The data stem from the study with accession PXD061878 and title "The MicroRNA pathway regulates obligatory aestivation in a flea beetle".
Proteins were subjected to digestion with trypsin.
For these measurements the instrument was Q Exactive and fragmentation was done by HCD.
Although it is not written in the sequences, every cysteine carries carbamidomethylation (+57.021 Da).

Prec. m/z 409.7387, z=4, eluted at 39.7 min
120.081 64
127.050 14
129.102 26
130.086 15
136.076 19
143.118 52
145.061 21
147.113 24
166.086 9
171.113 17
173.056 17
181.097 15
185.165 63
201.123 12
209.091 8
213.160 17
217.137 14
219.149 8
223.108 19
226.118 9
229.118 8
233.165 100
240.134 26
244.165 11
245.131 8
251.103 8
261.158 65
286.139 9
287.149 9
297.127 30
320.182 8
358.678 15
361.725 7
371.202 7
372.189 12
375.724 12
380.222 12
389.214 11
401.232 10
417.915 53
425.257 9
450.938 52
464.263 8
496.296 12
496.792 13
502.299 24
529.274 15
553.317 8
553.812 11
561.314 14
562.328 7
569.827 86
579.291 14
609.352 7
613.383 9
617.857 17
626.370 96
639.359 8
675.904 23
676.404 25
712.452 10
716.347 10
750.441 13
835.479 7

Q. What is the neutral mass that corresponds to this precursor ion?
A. Evaluating 4 × (m/z − 1.00728) gives 1634.926 Da.

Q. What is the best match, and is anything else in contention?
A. DGLVLFRPVHLQNK, 0.99

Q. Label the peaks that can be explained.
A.
F immonium: 120.08
y1-H2O: 129.10
y1-NH3: 130.09
internal GL-CO: 143.12
a2: 145.06
y1: 147.11
internal GL: 171.11
b2: 173.06
internal LV-CO: 185.17
internal LV: 213.16
y2: 261.16
b3: 286.14
y5++: 320.18
y3-H2O: 371.20
y3-NH3: 372.19
y9+++: 380.22
y3: 389.21
b7++: 401.23
y10+++: 417.92
y11+++: 450.94
y8++: 496.30
y4: 502.30
y9-NH3++: 561.31
y9++: 569.83
y10-NH3++: 617.86
y10++: 626.37
y5: 639.36
y11++: 675.90
y11++ isotope: 676.40
y7: 835.48

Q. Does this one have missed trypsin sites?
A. The peptide contains none.

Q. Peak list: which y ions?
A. y1, y2, y3, y4, y5, y7, y8, y9, y10 and y11.

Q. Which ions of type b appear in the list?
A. b2, b3 and b7.

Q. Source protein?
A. Protein disulfide-isomerase (PSYICH_LOCUS4166, A0A9P0CMB4), residues 197 to 210.